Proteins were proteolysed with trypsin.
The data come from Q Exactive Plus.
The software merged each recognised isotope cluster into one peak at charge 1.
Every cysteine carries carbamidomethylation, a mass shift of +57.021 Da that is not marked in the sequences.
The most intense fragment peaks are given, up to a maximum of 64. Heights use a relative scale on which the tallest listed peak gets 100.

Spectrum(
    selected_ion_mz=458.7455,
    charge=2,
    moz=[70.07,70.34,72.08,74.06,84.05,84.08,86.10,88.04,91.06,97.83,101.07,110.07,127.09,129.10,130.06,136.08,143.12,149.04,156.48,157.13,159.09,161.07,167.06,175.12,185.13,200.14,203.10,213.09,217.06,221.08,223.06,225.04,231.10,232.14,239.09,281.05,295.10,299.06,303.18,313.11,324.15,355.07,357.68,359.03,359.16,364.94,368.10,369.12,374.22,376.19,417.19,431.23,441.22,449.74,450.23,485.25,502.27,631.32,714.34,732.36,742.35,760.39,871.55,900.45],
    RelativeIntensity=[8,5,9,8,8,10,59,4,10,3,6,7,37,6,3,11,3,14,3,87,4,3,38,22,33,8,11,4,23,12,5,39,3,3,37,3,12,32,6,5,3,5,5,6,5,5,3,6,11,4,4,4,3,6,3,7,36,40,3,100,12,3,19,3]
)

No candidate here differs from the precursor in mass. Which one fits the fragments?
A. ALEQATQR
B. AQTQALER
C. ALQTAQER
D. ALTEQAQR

(D)
Ion types: b and y; matched: 4 for A, 1 for B, 3 for C and 7 for D.

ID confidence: 99%
Annotated peaks:
74.06,imm(T)
84.05,imm(E-H2O)
86.10,imm(L/I)
101.07,imm(Q)
157.13,a2
175.12,y1
185.13,b2
203.10,internal-TE-CO
213.09,internal-TE-H2O
231.10,internal-TE
303.18,y2
357.68,y6-H2O 2+
359.16,internal-TEQ
374.22,y3
449.74,parent-H2O 2+
450.23,parent-NH3 2+
485.25,y4-NH3
502.27,y4
631.32,y5
714.34,y6-H2O
732.36,y6